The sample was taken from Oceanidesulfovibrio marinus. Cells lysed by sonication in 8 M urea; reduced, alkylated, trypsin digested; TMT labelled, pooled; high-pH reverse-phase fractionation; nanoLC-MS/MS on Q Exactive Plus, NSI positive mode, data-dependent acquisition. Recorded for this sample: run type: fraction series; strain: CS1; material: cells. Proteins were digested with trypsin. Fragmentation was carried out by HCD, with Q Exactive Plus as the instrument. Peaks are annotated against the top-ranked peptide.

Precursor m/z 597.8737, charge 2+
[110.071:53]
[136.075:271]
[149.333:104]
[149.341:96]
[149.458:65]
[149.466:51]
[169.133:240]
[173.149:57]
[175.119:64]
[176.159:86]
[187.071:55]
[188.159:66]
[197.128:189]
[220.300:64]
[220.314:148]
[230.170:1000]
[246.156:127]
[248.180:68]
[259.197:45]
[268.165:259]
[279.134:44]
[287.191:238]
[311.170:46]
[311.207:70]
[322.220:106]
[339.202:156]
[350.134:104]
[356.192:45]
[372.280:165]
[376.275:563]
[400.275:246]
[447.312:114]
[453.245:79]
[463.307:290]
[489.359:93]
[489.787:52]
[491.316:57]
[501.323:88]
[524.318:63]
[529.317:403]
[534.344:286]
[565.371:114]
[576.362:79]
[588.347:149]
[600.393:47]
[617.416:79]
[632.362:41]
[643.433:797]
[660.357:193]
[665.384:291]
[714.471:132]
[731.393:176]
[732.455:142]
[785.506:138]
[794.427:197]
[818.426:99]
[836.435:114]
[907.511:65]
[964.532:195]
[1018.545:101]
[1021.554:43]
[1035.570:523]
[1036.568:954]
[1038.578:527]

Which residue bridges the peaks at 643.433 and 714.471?
The step is 71.038; alanine (A) has residue mass 71.037 and matches it.

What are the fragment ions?
y1 +K(+229.16): 376.28
y2 +A: 447.31
y4 +PV: 643.43
y5 +A: 714.47
y6 +A: 785.51
y8 2+ +PV: 491.32
b4: 311.17
whole tag: 230.17

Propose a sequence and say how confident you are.
GGVPVAAPVAK(+229.16)
Conf.: 99%
Alternatives: none in contention

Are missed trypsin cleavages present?
None present.